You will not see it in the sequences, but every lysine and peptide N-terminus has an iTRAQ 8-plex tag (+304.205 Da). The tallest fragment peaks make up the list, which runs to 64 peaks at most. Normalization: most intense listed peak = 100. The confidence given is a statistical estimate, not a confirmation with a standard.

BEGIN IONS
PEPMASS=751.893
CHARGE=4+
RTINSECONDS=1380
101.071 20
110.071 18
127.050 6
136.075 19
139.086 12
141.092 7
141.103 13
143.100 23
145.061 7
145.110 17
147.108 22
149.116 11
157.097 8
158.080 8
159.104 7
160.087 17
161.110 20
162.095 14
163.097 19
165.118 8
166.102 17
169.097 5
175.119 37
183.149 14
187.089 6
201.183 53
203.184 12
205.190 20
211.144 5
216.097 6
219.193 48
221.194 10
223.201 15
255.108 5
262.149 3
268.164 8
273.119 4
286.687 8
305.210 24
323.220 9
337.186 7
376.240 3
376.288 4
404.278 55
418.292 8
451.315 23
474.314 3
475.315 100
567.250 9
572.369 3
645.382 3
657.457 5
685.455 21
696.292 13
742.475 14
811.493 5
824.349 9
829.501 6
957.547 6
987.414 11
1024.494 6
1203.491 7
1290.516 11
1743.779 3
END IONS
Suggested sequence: VAPIGSQPDKLSSEYQENYDR
ID confidence: almost certain
Modifications: only the fixed ones; Chemical formula: C117[13C]14H206N34[15N]2O44; Theoretical neutral mass: 3003.5399 Da; Matched intensity: 43%; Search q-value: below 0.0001; Protein: Methylcrotonoyl-CoA carboxylase beta chain, mitochondrial (A0A3Q1F421); Position in protein: 29-49; Order taken from the database: P8-L11, S13-E14, N18-D20
Fragment matches: 101.071 Imm-Q, 136.075 Imm-Y, 175.119 y1, 268.164 internal PIG, 273.119 y2-NH3, 305.210 whole tag, 376.288 a1, 404.278 b1, 475.315 b2, 567.250 y4, 572.369 b3, 645.382 internal PDK, 657.457 a4, 685.455 b4, 696.292 y5, 742.475 b5, 811.493 b6-H2O, 824.349 y6, 829.501 b6, 987.414 y7, 1024.494 y14++, 1203.491 y9, 1290.516 y10

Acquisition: Organism(s): Acanthochromis polyacanthus. Recorded for this sample: material: whole brain; time: juvenile, 5 weeks old; extract: protein, tryptic peptides, SCX fractionated; mixed channels: control and elevated CO2 (short-term, long-term, inter-generational) for sensitive and tolerant parental phenotypes. The sample was digested using trypsin. The measurements were made on Q Exactive HF.